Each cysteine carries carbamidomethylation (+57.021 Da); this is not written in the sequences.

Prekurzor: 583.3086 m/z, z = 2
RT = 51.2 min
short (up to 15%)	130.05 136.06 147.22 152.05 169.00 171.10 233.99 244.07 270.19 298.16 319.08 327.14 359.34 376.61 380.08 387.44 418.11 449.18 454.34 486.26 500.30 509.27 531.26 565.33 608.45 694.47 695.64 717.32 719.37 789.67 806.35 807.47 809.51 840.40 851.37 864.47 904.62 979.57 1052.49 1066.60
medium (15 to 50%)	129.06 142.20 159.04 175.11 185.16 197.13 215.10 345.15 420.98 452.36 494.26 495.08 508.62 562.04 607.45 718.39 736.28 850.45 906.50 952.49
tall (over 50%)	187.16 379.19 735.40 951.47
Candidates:
1) VSDGLYIVGDK	confident
Modifications: none
Formula: C52H84N12O18
Matched intensity: 22%
Bond coverage: 10 of 10
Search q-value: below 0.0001
From protein: Modulator of DNA gyrase (MSMEG_4464, A0R0P9)
Residues: 398-408
Measured neutral mass: 1164.603 Da
Fragment matches: 129.06 [y1-18]; 136.06 [Y immonium]; 147.22 [y1]; 159.04 [a2]; 169.00 [b2-18]; 187.16 [b2]; 244.07 [y2-18]; 319.08 [y3]; 359.34 [b4]; 418.11 [y4]; 454.34 [b5-18]; 531.26 [y5]; 694.47 [y6]; 789.67 [y7-18]; 864.47 [y8]; 904.62 [b9]; 979.57 [y9]; 1066.60 [y10]

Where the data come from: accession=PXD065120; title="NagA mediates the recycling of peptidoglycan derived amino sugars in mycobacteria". Taxon: Mycolicibacterium smegmatis. The sample: material: whole cells; medium: Middlebrook 7H9; time: mid-exponential phase (OD600 0.8); genotype: nagA deletion mutant. Digest: trypsin. Mass spectrometer used: Orbitrap Fusion. Fragments were measured at unit resolution, so match them within 0.5 m/z.